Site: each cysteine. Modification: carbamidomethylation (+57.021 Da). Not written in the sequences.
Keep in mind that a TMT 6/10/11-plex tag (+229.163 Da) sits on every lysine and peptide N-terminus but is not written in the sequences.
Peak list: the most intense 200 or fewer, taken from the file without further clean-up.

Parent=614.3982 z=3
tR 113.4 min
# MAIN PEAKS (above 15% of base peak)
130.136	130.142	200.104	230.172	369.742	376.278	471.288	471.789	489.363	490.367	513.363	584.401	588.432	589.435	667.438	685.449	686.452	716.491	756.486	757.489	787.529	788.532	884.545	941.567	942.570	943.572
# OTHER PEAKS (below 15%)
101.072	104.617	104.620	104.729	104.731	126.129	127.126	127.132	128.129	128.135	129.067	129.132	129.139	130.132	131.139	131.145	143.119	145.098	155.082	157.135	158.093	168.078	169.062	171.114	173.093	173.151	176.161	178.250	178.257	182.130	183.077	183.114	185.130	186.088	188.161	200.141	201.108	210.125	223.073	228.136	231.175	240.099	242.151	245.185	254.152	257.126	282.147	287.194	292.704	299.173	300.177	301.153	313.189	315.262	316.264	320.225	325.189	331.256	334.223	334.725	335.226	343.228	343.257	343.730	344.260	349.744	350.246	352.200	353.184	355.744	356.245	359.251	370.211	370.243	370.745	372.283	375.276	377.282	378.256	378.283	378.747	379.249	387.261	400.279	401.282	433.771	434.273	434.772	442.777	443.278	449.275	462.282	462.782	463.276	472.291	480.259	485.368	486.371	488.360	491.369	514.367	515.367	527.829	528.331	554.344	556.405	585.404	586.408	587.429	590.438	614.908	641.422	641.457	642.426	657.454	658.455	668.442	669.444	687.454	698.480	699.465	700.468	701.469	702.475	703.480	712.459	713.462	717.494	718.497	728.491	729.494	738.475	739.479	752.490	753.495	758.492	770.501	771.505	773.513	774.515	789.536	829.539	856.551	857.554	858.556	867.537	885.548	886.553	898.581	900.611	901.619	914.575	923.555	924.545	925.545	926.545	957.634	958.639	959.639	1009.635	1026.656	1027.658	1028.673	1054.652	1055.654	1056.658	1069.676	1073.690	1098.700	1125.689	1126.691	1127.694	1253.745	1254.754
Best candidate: IGIATAQGLAQVLK
Confidence: 99%
Mods: only the fixed ones; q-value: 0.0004; Organism: Desulfitobacterium hafniense; Order not fixed by the main ion series: none
Peak labels:
y1 +K: 376.278
y2 +L: 489.363
y2^2: 245.185
y3 +V: 588.432
y4 +Q: 716.491
y5 +A: 787.529
y6 +L: 900.611
y7 +G: 957.634
b1 +I: 343.257
b2 +G: 400.279
b3 +I: 513.363
b4 +A: 584.401
b5 +T: 685.449
b6 +A: 756.486
b7 +Q: 884.545
b8 +G: 941.567
b9 +L: 1054.652
b10 +A: 1125.689
b11 +Q: 1253.745
y1-17: 359.251
y4-18: 698.480
y4-17: 699.465
y5-17: 770.501
b5-18: 667.438
b6-18: 738.475
b8-18: 923.555
b8-17: 924.545
a1: 315.262
a2: 372.283
a3: 485.368
a4: 556.405
a5: 657.454
a6: 728.491
a7: 856.551
a9: 1026.656
int GI-28: 143.119
int AT-28: 145.098
int AT-18: 155.082
int IA-28: 157.135
int QG-28: 158.093
int GI: 171.114
int AT: 173.093
int IA: 185.130
int QG: 186.088
int AQ: 200.104
int QV-28: 200.141
int QV: 228.136
int GIA: 242.151
int AQG: 257.126
int QGL: 299.173
int TAQ: 301.153
int LAQ: 313.189
int AQGL: 370.211
imm Q: 101.072
tag ion: 230.172
reporter: 126.129
reporter: 127.126
reporter: 127.132
reporter: 128.129
reporter: 128.135
reporter: 129.132
reporter: 129.139
reporter: 130.132
reporter: 130.136
reporter: 130.142
reporter: 131.139
reporter: 131.145
int AQ M+1: 201.108
tag ion M+1: 231.175
int QGL M+1: 300.177
a1 M+1: 316.264
b1 M+1: 344.260
y1 M+1: 377.282
y1 M+2: 378.283
b2 M+1: 401.282
a3 M+1: 486.371
y2 M+1: 490.367
y2 M+2: 491.369
b3 M+1: 514.367
b3 M+2: 515.367
b4 M+1: 585.404
b4 M+2: 586.408
y3 M+1: 589.435
y3 M+2: 590.438
a5 M+1: 658.455
b5-18 M+1: 668.442
b5-18 M+2: 669.444
b5 M+1: 686.452
b5 M+2: 687.454
y4-17 M+1: 700.468
y4-17 M+2: 701.469
y4-17 M+3: 702.475
y4 M+1: 717.494
y4 M+2: 718.497
a6 M+1: 729.494
b6-18 M+1: 739.479
b6 M+1: 757.489
b6 M+2: 758.492
y5 M+1: 788.532
y5 M+2: 789.536
a7 M+1: 857.554
a7 M+2: 858.556
b7 M+1: 885.548
b7 M+2: 886.553
y6 M+1: 901.619
b8-17 M+1: 925.545
b8-17 M+2: 926.545
b8 M+1: 942.570
b8 M+2: 943.572
y7 M+1: 958.639
y7 M+2: 959.639
a9 M+1: 1027.658
b9 M+1: 1055.654
b9 M+2: 1056.658
b10 M+1: 1126.691
b10 M+2: 1127.694
b11 M+1: 1254.754

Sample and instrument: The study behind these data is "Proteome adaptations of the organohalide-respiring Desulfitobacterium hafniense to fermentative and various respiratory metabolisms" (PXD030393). The biological material was derived from Desulfitobacterium hafniense DCB-2. Recorded for this sample: strain: DCB-2; material: cells; extract: OFF-Gel peptide fraction; fraction: 12. Digestion was done with trypsin. Fragmentation by HCD; spectra measured on Orbitrap Fusion Lumos.